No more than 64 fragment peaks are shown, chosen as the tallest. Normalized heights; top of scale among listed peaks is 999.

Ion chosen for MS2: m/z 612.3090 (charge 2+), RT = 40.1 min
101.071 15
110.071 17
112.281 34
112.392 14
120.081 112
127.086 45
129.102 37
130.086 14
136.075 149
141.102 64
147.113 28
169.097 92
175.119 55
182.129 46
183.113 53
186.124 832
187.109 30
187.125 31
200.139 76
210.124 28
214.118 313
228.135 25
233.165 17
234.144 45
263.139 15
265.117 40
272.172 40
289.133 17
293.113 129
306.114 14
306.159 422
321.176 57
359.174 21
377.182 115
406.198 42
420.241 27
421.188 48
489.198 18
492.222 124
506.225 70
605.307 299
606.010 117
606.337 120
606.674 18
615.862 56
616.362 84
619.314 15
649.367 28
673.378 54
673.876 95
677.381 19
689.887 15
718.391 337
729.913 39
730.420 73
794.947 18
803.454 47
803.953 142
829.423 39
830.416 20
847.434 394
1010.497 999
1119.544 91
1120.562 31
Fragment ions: y1 +R = 175.119, y2 +M = 306.159, y3 +D = 421.188, y4 +A = 492.222, y5 +L = 605.307, y6 +I = 718.391, y7 +E = 847.434, y8 +Y = 1010.497, b2 +NV = 214.118, b3 +Y = 377.182, b4 +E = 506.225, b5 +I = 619.314, y2-NH3 = 289.133, y7-H2O = 829.423, b3-H2O = 359.174, b4-NH3 = 489.198, a2 = 186.124, internal-VY = 263.139, internal-YE-CO = 265.117, internal-YE = 293.113, internal-YEI = 406.198, imm(Y) = 136.075, a2 iso1 = 187.125
First choice: NVYEILADMR - 0.99
Formula: C53H86N14O17S; Calculated mass: 1222.6016 Da; Matched intensity: 69%; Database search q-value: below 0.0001; Species: Akkermansia muciniphila

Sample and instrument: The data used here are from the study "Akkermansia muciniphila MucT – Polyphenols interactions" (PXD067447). The sample derives from Akkermansia muciniphila ATCC BAA-835. Cleaved with trypsin. Tandem mass spectra were obtained on Orbitrap Exploris 480 by means of HCD fragmentation.